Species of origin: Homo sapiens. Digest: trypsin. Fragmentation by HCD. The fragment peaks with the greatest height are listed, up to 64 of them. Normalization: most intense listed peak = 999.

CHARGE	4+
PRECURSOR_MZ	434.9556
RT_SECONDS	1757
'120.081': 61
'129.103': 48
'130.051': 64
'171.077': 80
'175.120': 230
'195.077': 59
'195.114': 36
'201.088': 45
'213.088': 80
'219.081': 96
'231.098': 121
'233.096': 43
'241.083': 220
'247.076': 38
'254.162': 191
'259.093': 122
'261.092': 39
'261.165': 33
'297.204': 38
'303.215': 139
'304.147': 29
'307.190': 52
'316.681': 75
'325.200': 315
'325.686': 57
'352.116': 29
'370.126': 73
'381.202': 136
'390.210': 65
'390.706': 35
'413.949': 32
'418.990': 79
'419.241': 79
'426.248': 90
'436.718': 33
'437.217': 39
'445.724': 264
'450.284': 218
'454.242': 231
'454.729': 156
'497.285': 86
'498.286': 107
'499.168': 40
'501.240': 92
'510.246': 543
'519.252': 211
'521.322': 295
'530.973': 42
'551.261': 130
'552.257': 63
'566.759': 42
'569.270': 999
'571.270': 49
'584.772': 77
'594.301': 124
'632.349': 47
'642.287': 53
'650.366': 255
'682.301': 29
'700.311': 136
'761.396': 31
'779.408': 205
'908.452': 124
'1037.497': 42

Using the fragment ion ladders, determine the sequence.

Precursor neutral mass is 1735.793 Da (m/z 434.9556, charge state 4+).

For the y series, read from the C-terminus and start from water plus a proton (19.018):
y1 175.120: +156.102 = R
y2 303.215: +128.095 = K
y3 450.284: +147.069 = F
y4 521.322: +71.038 = A
y5 650.366: +129.044 = a mass that would fit E
y6 779.408: +129.042 = E
y7 908.452: +129.044 = E
y8 1037.497: +129.045 = E
Spacing between the final y ion and MH+: 699.30 = an open gap

The b ions, taken from the N-terminus, build up from a proton (1.007):
b2 254.162: +253.155 = a gap, perhaps P + R
b3 325.200: +71.038 = A
b4 454.242: +129.042 = E
b5 569.270: +115.028 = D
b6 700.311: +131.041 = M

Partial sequence: (253.155 Da)AEDMEEE(129.044 Da)AFKR.

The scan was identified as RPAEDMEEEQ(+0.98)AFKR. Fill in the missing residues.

The gap of 253.155 is RP, calculated 253.154.
The gap of 129.044 is Q(+0.98), calculated 129.043.
The peptide's calculated mass is 1735.784 Da.

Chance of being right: 99%
Explained peaks: y1 175.120, y2 303.215, y3 450.284, y4 521.322, y4^2+ 261.165, y5 650.366, y5^2+ 325.686, y6 779.408, y6^2+ 390.210, y7 908.452, y7^2+ 454.729, y8 1037.497, y8^2+ 519.252, y9^2+ 584.772, y10^2+ 642.287, b2 254.162, b3 325.200, b4 454.242, b5 569.270, b6 700.311, y6-H2O 761.396, y6-H2O^2+ 381.202, y7-H2O^2+ 445.724, y8-H2O^2+ 510.246, b3-H2O 307.190, b4-NH3 437.217, b5-H2O 551.261, b6-H2O 682.301, a3 297.204, a4 426.248, AE internal 201.088, DM-CO internal 219.081, EE-CO internal 231.098, ME-CO internal 233.096, EE-H2O internal 241.083, DM internal 247.076, EE internal 259.093, ME internal 261.092, F immonium 120.081